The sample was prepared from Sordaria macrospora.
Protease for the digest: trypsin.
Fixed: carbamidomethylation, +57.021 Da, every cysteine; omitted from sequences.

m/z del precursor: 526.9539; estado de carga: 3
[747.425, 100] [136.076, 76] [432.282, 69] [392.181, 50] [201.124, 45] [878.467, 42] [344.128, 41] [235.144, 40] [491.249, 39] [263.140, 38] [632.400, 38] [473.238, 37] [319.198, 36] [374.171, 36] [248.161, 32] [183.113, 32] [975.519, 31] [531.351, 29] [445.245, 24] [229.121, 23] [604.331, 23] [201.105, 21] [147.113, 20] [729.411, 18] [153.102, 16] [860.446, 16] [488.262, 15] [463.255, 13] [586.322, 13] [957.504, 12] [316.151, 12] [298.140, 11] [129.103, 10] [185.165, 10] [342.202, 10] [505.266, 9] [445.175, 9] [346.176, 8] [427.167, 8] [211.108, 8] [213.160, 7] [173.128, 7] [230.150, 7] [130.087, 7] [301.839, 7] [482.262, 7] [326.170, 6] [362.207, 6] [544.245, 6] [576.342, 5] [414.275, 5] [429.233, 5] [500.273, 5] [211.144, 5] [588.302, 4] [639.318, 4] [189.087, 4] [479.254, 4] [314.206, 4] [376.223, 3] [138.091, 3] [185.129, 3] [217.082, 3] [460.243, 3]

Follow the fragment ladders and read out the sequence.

For the precursor at m/z 526.9539 in charge state 3+, the neutral mass is 1577.840 Da.

In the y series, reading runs from the C-terminus and begins at water plus a proton (19.018):
y1 147.113: +128.095 = K
y2 248.161: +101.048 = T
y3 319.198: +71.037 = A
y4 432.282: +113.084 = L/I
y5 531.351: +99.069 = V
y6 632.400: +101.049 = T
y7 747.425: +115.025 = D
y8 878.467: +131.042 = M
y9 975.519: +97.052 = P
Gap from the last y ion to MH+: 603.33 = an open gap

Take a proton (1.007) as the start and read the b series from the N-terminus:
b2 229.121: +228.114 = a mass that would fit D + L/I, or E + V
b3 392.181: +163.060 = Y
b4 491.249: +99.068 = V
b5 604.331: +113.082 = L/I

Putting the steps together: {228.114}YVLPMDTVLATK. This is not a full sequence. I and L are not distinguished.

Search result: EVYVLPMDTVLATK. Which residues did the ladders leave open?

The gap of 228.114 is EV, calculated 228.111.
The whole peptide comes to 1577.837 Da, against 1577.840 measured.

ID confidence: almost certain
Fragment matches: 129.10 = y1-H2O, 130.09 = y1-NH3, 136.08 = imm(Y), 147.11 = y1, 185.13 = internal LA, 185.17 = internal VL-CO, 189.09 = internal DT-CO, 201.12 = a2, 211.11 = b2-H2O, 211.14 = internal LP, 213.16 = internal VL, 217.08 = internal DT, 229.12 = b2, 230.15 = y2-H2O, 235.14 = internal VY-CO, 248.16 = y2, 263.14 = internal VY, 298.14 = internal DTV-H2O, 314.21 = internal TVL, 316.15 = internal DTV, 319.20 = y3, 344.13 = internal PMD, 362.21 = internal VYV, 374.17 = b3-H2O, 376.22 = internal YVL, 392.18 = b3, 414.28 = y4-H2O, 429.23 = internal DTVL, 432.28 = y4, 445.18 = internal PMDT, 463.26 = a4, 473.24 = b4-H2O, 479.25 = y9-H2O++, 488.26 = y9++, 491.25 = b4, 531.35 = y5, 544.25 = internal PMDTV, 576.34 = a5, 586.32 = b5-H2O, 604.33 = b5, 632.40 = y6, 729.41 = y7-H2O, 747.43 = y7, 878.47 = y8, 957.50 = y9-H2O, 975.52 = y9